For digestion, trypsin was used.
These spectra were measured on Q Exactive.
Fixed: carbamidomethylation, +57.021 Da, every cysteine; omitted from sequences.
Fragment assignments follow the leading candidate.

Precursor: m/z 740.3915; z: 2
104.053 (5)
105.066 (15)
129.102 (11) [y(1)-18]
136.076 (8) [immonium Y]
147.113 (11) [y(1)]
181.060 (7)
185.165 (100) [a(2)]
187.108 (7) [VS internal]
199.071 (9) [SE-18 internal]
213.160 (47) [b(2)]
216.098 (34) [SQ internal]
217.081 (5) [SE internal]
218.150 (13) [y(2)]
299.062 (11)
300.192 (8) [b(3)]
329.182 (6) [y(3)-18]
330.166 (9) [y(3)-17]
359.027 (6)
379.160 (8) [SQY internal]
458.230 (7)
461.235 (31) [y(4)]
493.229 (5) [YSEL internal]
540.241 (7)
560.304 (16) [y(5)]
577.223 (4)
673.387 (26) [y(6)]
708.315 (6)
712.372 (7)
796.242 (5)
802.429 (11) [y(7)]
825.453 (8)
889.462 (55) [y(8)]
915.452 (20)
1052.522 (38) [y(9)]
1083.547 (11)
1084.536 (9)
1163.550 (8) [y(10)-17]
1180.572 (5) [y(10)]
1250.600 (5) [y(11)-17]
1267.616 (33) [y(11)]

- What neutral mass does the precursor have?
  Using (m/z − 1.00728) × 2, the mass is 1478.768 Da.

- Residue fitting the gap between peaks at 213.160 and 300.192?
  The observed gap, 87.032, agrees with the residue mass of serine (S), 87.032.

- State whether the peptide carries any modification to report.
  No modification to report.

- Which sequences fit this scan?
  IVSQYSELVNEAK
How sure: 99%

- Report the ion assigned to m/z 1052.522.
  The identity of the m/z 1052.522 peak is y(9): the last 9 residues (YSELVNEAK), charge 1+.